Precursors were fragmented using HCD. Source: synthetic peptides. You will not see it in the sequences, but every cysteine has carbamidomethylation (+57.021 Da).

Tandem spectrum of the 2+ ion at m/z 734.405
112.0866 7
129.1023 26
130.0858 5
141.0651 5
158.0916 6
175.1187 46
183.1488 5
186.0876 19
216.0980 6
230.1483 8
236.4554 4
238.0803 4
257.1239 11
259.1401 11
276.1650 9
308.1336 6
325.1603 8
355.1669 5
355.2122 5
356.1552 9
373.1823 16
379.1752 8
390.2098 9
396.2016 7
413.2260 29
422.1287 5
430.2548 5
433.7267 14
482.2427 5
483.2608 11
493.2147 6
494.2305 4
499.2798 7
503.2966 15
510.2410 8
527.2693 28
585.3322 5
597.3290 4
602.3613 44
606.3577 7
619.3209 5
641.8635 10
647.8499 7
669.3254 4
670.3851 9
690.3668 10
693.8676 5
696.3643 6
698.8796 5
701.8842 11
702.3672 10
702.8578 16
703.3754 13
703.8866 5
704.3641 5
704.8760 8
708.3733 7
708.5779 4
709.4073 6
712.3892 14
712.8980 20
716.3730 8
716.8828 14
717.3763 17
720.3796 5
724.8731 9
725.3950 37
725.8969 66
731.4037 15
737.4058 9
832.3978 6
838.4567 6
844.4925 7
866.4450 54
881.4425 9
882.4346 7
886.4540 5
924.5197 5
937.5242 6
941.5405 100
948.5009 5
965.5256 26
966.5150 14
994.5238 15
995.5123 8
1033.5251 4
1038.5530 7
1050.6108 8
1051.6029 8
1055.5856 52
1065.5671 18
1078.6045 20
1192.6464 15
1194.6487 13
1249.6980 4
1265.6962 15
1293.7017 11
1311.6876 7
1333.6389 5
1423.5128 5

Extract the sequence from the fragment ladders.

For the precursor at m/z 734.405 in charge state 2+, the neutral mass is 1466.795 Da.

Reading from the C-terminal end, the y series starts at water plus a proton (19.018):
y1 175.1187: +156.1009 = R
y2 276.1650: +101.0463 = T
y3 390.2098: +114.0448 = N
y4 503.2966: +113.0868 = L/I
y5 602.3613: +99.0647 = V
y6 731.4037: +129.0424 = E
y7 844.4925: +113.0888 = L/I
y8 941.5405: +97.0480 = P
y9 1055.5856: +114.0451 = N
Gap between the last y ion and the whole peptide (MH+): 412.22 = a gap, left open

Reading the b ions from the N-terminus, with a proton (1.007) as the start:
b2 186.0876: +185.0803 = a gap, perhaps A + N, or G + Q
b3 257.1239: +71.0363 = A
b4 413.2260: +156.1021 = R
b5 527.2693: +114.0433 = N
b7 737.4058: +210.1365 = a gap, perhaps L/I + P
b8 866.4450: +129.0392 = E
b9 965.5256: +99.0806 = V
b10 1078.6045: +113.0789 = L/I
b11 1192.6464: +114.0419 = N
b12 1293.7017: +101.0553 = T
Interval from the last b ion to the full peptide (MH+ less H2O): 156.09 = R

That gives (185.0803 Da)ARNPLEVLNTR; these steps do not settle the rest. L = Leu or Ile.

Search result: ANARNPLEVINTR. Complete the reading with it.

- AN: calculated 185.080, observed 185.0803
Total: 1466.795 Da calculated, 1466.795 Da from the precursor.

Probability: 99%
Peak identities: 941.5405: y8, 725.8969: p-17^2, 866.4450: b8, 1055.5856: y9, 175.1187: y1, 602.3613: y5, 725.3950: p-18^2, 413.2260: b4, 527.2693: b5, 965.5256: b9, 1078.6045: b10, 186.0876: b2, 373.1823: y3-17, 1265.6962: y11-17, 731.4037: y6, 1192.6464: b11, 503.2966: y4, 433.7267: b8^2, 1194.6487: y10-17, 1293.7017: b12, 259.1401: y2-17, 257.1239: b3, 483.2608: b9^2, 641.8635: y11^2, 690.3668: y12-17^2, 737.4058: b7, 390.2098: y3, 276.1650: y2, 510.2410: b5-17, 1050.6108: a10, 606.3577: y10^2, 112.0866: immonium R-17, 396.2016: b4-17, 844.4925: y7, 1038.5530: y9-17, 937.5242: a9, 158.0916: a2, 709.4073: a7, 216.0980: NT internal, 838.4567: a8, 924.5197: y8-17, 698.8796: y12^2, 948.5009: b9-17, 585.3322: y5-17, 720.3796: b7-17